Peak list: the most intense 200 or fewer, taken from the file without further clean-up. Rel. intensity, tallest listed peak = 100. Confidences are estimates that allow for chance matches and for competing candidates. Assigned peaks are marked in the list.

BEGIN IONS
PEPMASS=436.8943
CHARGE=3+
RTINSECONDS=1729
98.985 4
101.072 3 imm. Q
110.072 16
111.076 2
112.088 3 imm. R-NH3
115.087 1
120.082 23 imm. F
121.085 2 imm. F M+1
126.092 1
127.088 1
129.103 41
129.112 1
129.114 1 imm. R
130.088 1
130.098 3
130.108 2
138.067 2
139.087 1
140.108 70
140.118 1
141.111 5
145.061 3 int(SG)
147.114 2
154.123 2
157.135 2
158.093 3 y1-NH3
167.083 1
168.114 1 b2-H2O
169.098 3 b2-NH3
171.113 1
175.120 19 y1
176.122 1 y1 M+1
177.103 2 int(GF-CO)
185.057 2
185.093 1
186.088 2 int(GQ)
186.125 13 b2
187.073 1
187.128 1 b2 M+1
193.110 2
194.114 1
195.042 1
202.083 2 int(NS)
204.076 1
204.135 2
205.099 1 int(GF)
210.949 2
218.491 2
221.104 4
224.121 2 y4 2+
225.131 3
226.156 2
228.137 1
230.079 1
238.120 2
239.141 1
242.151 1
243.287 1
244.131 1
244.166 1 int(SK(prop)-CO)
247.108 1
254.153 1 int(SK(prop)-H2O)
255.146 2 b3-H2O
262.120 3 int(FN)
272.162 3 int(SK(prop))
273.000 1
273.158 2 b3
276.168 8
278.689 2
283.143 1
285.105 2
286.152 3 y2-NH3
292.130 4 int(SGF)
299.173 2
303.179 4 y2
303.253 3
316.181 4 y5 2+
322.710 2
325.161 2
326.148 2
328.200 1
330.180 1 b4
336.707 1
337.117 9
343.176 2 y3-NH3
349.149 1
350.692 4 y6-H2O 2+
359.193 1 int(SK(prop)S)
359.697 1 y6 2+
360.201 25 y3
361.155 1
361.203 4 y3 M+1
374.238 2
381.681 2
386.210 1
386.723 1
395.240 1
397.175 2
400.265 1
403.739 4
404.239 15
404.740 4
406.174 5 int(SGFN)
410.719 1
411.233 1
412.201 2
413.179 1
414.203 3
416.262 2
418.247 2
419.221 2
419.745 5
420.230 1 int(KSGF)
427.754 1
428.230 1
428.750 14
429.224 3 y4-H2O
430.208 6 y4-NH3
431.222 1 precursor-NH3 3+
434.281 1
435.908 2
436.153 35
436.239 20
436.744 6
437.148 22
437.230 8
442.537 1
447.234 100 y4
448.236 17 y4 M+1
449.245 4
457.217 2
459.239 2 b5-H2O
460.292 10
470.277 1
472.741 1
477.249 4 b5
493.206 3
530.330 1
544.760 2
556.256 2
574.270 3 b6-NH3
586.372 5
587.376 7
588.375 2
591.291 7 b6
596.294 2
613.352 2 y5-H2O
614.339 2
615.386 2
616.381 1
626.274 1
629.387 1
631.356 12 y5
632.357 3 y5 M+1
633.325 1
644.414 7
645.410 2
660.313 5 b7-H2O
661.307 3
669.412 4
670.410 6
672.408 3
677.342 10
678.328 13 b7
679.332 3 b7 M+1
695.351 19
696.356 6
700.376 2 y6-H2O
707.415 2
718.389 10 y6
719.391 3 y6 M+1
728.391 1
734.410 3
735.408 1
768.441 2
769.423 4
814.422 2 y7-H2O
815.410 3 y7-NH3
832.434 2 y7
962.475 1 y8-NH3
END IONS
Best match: GKSGFNSK(prop)SGQR, fairly confident
Elemental formula: C54H89N19O19 | Precursor mass error: +2.2 ppm | Matched intensity: 41% | Cleavages seen: 10 of 11 | Residues whose order the peaks leave open: G1-K2

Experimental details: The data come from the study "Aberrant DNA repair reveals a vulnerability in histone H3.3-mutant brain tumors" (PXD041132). The biological material was derived from Homo sapiens. Sample details: strain: U2OS; material: cells (histone gel bands from total extract). Enzyme used for proteolysis: trypsin. These are HCD spectra acquired on Q Exactive HF.